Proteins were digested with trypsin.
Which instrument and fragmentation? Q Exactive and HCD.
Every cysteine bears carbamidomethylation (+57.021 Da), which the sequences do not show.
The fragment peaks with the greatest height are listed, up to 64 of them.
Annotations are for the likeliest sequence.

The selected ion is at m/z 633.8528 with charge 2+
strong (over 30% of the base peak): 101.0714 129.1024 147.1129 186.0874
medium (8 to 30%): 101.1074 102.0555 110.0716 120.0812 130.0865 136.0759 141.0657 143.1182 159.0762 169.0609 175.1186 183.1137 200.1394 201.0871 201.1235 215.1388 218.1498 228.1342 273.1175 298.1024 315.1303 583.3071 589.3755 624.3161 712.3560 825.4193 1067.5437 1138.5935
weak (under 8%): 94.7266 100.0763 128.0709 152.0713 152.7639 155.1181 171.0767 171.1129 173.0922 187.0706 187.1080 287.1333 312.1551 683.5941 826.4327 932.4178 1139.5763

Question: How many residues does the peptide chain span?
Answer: Residues: 11.

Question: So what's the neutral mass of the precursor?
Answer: 1265.691 Da. Working: subtract the proton mass 1.00728 from the m/z, then multiply by 2.

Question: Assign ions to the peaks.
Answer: y1-H2O 129.1024, y1 147.1129, y10 1138.5935, y1-NH3 130.0865, imm. Y 136.0759, b2 200.1394, y6 712.3560, imm. E 102.0555, b2-NH3 183.1137, y7 825.4193, y5 583.3071, a1 101.1074, y9 1067.5437, b3-NH3 312.1551

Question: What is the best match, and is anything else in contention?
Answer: KAELIEYSSVK (confidence 99%)

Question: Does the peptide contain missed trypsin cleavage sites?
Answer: 1, after K1.